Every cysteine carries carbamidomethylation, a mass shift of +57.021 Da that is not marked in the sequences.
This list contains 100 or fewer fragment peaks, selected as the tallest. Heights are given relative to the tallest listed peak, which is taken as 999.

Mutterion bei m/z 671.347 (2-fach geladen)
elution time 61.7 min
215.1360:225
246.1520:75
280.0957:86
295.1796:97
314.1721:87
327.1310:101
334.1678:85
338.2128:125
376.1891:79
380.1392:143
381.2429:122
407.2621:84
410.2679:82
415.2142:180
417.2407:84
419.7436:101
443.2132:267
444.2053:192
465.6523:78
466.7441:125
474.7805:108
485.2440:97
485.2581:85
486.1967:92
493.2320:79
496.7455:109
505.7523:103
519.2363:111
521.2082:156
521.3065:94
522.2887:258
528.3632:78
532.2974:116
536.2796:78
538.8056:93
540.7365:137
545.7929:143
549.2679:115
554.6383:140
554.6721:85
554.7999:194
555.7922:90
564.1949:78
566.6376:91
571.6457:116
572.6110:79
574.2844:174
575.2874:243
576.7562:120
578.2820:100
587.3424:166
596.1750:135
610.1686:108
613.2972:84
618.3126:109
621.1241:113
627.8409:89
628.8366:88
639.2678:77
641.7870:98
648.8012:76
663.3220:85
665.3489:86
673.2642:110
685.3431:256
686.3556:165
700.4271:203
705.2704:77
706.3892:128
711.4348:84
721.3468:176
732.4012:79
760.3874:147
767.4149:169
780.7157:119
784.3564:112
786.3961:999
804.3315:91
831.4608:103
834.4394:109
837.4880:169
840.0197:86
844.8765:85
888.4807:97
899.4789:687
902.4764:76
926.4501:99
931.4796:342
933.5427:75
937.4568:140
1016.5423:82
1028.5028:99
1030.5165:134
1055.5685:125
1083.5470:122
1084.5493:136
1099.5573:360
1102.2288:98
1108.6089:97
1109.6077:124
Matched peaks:
215.14	a2
314.17	b3
380.14	internal TYD
407.26	y3
415.21	a4
443.21	b4
522.29	y4
685.34	y5
786.40	y6
899.48	y7
1099.56	y9
Interpretation: ELAEITYDIFK
Estimated confidence: 99%
Calculated mass: 1340.6864 Da; Intensity explained: 26%; Backbone bonds with an ion: 7 of 10; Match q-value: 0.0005; Order not shown by the fragments: E1-L2, I9-K11

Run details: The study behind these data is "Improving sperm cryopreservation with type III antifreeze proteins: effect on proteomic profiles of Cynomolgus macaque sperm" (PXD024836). Experimental condition: organism: Macaca fascicularis; material: sperm. Proteins were cut into peptides with trypsin. For these measurements the instrument was timsTOF Pro.